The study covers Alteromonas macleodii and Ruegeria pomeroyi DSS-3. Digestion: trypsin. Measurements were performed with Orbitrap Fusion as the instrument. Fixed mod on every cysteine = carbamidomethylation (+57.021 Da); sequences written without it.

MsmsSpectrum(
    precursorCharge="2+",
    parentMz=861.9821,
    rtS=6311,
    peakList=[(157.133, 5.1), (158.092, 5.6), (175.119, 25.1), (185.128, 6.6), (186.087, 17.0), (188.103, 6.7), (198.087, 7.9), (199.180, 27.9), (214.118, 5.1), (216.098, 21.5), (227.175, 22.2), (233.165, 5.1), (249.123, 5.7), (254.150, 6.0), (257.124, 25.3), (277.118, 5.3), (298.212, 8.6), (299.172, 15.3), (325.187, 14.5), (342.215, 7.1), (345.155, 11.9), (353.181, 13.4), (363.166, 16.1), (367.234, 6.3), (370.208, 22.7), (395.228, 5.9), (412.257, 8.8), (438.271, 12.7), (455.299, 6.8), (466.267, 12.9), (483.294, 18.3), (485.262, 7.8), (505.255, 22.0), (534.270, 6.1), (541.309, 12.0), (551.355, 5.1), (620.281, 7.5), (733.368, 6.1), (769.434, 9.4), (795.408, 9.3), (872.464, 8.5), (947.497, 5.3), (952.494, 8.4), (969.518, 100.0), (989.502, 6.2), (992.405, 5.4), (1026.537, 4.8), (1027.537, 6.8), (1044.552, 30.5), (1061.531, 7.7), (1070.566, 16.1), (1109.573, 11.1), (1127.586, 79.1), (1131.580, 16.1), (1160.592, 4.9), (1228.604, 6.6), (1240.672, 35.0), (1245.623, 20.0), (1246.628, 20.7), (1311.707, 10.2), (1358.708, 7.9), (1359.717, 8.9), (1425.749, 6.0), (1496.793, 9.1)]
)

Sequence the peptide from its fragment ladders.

Converting the precursor at m/z 861.9821 (2+) to neutral mass gives 1721.950 Da.

y series, read from the C-terminus, beginning at water plus a proton (19.018):
y1 175.119: +156.101 = R
y(n) 534.270: +359.151 = a gap (residues unknown)
y(n) 872.464: +338.194 = a gap (residues unknown)
y(n) 969.518: +97.054 = P
y(n) 1070.566: +101.048 = T
y(n) 1127.586: +57.020 = G
y(n) 1240.672: +113.086 = L/I
y(n) 1311.707: +71.035 = A
y(n) 1425.749: +114.042 = N
y(n) 1496.793: +71.044 = A
Step from the final y ion to the whole peptide (MH+): 226.16 = a gap consistent with L/I + L/I

b ladder from the N-terminus, baseline proton = 1.007:
b2 227.175: +226.168 = a gap consistent with L/I + L/I
b3 298.212: +71.037 = A
b4 412.257: +114.045 = N
b5 483.294: +71.037 = A

So far the sequence reads {226.168}ANALGTP{338.194}{359.151}R, with masses in place of the unread parts. L stands for leucine or isoleucine, which have the same mass.

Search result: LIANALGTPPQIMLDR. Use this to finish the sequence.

226.168 Da is LI, whose residues add up to 226.168.
338.194 Da is PQI, whose residues add up to 338.195.
359.151 Da is MLD, whose residues add up to 359.151.
Total: 1721.950 Da calculated, 1721.950 Da from the precursor.

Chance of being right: 99%
Ions assigned: 969.518 = y8; 1127.586 = y10; 1240.672 = y11; 199.180 = a2; 257.124 = int ANA; 175.119 = y1; 370.208 = int IANA; 227.175 = b2; 483.294 = b5; 186.087 = int AN; 1070.566 = y9; 299.172 = int IAN; 353.181 = int GTPP; 466.267 = b5-NH3; 1109.573 = y10-H2O; 1311.707 = y12; 1496.793 = y14; 412.257 = b4; 298.212 = b3; 872.464 = y7; 952.494 = y8-NH3; 485.262 = y8(2+); 455.299 = a5; 185.128 = int IA; 534.270 = y4; 1425.749 = y13; 395.228 = b4-NH3; 158.092 = y1-NH3; 157.133 = int IA-CO
Apparently also in the isolation window: NTFLNSPTLLDAQMR [z=2] - 216.098 = b2; 363.166 = b3; 505.255 = y4; 620.281 = y5; 733.368 = y6; 947.497 = y8; 1044.552 = y9; 1131.580 = y10; 1245.623 = y11; 1358.708 = y12